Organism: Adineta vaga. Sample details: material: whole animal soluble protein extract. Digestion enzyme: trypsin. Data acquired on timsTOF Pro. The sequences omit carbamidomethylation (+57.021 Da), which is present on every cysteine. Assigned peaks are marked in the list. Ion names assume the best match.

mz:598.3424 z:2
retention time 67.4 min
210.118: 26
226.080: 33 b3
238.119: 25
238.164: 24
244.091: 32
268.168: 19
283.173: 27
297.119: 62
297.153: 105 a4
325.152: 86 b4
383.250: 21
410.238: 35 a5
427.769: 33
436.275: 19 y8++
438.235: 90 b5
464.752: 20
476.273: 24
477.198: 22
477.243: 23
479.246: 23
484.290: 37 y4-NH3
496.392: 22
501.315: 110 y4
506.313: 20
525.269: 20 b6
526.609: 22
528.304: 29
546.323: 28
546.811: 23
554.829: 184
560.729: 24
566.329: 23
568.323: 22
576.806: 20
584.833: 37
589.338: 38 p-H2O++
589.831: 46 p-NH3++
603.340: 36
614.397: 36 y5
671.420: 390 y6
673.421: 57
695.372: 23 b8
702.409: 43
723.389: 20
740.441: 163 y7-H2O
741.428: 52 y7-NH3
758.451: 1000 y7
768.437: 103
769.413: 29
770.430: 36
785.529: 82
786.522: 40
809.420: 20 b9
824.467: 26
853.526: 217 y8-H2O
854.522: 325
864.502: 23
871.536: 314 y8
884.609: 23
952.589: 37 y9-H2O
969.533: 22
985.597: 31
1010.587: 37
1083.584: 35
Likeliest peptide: D[Dehydrated]AGVISGLNVLR (prob. 75%); else something unlisted (prob. 25%)
Precursor neutral mass: 1194.670 Da